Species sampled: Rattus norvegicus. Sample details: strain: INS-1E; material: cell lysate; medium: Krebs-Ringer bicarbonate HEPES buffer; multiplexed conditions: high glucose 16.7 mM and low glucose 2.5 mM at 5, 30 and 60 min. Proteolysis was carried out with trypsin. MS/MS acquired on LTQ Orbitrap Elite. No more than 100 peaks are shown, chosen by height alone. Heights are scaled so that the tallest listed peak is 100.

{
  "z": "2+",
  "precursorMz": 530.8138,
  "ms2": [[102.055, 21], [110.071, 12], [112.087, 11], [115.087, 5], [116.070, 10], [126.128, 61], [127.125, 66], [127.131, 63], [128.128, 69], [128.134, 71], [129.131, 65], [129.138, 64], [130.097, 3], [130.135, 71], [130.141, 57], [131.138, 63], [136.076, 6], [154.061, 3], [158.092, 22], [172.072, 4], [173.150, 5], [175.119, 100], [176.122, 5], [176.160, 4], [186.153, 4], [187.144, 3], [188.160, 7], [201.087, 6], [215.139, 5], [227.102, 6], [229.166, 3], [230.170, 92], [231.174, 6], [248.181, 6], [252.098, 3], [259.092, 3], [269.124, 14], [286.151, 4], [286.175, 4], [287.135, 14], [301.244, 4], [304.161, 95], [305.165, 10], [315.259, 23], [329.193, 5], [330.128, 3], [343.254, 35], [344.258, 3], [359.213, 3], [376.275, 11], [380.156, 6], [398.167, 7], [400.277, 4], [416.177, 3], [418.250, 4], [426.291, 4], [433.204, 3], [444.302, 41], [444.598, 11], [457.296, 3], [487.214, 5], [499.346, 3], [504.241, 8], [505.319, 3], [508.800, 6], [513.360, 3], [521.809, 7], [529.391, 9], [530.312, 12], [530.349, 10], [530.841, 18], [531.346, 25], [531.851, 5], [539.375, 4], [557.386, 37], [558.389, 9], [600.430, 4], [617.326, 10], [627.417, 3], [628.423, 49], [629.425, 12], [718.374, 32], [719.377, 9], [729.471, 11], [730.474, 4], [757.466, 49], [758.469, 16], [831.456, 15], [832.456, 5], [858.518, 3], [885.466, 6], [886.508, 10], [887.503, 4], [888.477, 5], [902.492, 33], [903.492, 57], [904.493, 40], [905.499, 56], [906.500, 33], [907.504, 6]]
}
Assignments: 175.119 is y1 +R | 304.161 is y2 +E | 433.204 is y3 +E | 504.241 is y4 +A | 617.326 is y5 +I | 718.374 is y6 +T | 343.254 is b1 +[TMT6plex]-L | 444.302 is b2 +T | 557.386 is b3 +I | 628.423 is b4 +A | 757.466 is b5 +E | 886.508 is b6 +E | 158.092 is y1-NH3 | 286.151 is y2-H2O | 287.135 is y2-NH3 | 416.177 is y3-NH3 | 487.214 is y4-NH3 | 426.291 is b2-H2O | 539.375 is b3-H2O | 315.259 is a1 | 600.430 is a4 | 729.471 is a5 | 858.518 is a6 | 521.809 is parent-H2O^2 | 187.144 is internal-TI-CO | 201.087 is internal-AE | 215.139 is internal-TI | 259.092 is internal-EE | 286.175 is internal-TIA | 330.128 is internal-AEE | 102.055 is imm. E | 112.087 is imm. R-NH3 | 230.170 is intact tag | 126.128 is tag reporter | 127.125 is tag reporter | 127.131 is tag reporter | 128.128 is tag reporter | 128.134 is tag reporter | 129.131 is tag reporter | 129.138 is tag reporter | 130.135 is tag reporter | 130.141 is tag reporter | 131.138 is tag reporter | 176.122 is y1 iso1 | 231.174 is intact tag iso1 | 305.165 is y2 iso1 | 344.258 is b1 iso1 | 558.389 is b3 iso1 | 629.425 is b4 iso1 | 719.377 is y6 iso1 | 730.474 is a5 iso1 | 758.469 is b5 iso1 | 887.503 is b6 iso1
Candidate sequences:
  [TMT6plex]-LTIAEER, probability 0.99
Error: +0.3 ppm | Explained intensity: 74% | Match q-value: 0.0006 | Order not shown by the fragments: none